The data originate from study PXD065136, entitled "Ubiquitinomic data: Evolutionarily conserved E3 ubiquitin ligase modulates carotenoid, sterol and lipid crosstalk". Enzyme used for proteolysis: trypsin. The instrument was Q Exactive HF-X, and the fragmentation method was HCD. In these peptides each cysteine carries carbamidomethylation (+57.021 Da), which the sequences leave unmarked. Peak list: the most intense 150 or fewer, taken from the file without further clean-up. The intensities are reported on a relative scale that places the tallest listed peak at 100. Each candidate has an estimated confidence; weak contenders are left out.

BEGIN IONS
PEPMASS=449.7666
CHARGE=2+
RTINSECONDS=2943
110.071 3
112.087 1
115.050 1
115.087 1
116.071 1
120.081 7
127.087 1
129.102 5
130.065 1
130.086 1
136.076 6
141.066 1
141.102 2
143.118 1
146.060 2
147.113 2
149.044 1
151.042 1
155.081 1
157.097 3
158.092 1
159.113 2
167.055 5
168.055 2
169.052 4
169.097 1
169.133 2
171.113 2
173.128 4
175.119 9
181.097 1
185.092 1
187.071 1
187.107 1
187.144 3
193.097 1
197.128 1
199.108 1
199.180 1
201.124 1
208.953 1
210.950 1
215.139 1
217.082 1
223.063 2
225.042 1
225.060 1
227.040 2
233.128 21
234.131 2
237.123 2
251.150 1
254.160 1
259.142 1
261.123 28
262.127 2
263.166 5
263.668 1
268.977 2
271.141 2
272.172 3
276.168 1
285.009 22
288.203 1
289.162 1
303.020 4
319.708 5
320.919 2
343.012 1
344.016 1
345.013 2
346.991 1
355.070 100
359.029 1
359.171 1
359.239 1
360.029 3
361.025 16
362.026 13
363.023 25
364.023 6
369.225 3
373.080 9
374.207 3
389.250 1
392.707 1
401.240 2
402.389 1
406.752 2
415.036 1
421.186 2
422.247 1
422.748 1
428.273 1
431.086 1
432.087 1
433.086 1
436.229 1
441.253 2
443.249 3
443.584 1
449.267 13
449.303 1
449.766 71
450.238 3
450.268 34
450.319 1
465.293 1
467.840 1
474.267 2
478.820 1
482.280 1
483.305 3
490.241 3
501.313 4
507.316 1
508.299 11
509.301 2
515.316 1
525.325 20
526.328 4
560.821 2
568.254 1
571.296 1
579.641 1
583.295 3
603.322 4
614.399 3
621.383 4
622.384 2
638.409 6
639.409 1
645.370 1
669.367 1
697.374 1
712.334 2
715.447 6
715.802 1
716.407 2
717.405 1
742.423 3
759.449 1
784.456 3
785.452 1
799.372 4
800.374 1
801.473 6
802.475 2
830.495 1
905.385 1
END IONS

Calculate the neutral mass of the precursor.
The m/z less the proton mass (1.00728), all multiplied by 2, is 897.519 Da.

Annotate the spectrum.
449.77 [parent^2+] | 450.27 [parent^2+ isotope] | 261.12 [b2] | 233.13 [a2] | 525.33 [y4] | 508.30 [y4-17] | 175.12 [y1] | 136.08 [immonium Y] | 638.41 [y5] | 801.47 [y6] | 263.17 [y4^2+] | 319.71 [y5^2+] | 621.38 [y5-17] | 526.33 [y4 isotope] | 272.17 [y2] | 374.21 [b3] | 441.25 [parent-17^2+] | 262.13 [b2 isotope] | 802.48 [y6 isotope] | 509.30 [y4-17 isotope] | 234.13 [a2 isotope] | 401.24 [y6^2+] | 622.38 [y5-17 isotope] | 158.09 [y1-17] | 639.41 [y5 isotope] | 263.67 [y4^2+ isotope] | 254.16 [y2-18] | 112.09 [immonium R-17] | 428.27 [y3] | 507.32 [y4-18]

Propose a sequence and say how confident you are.
PYIPRPR (95%)

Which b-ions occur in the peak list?
b2 and b3.

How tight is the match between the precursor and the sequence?
The mass error is +0.2 ppm, as the calculated m/z is 449.7665.

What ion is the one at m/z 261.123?
The ion at m/z 261.123 is b2, corresponding to the first 2 residues (PY), charge 1+.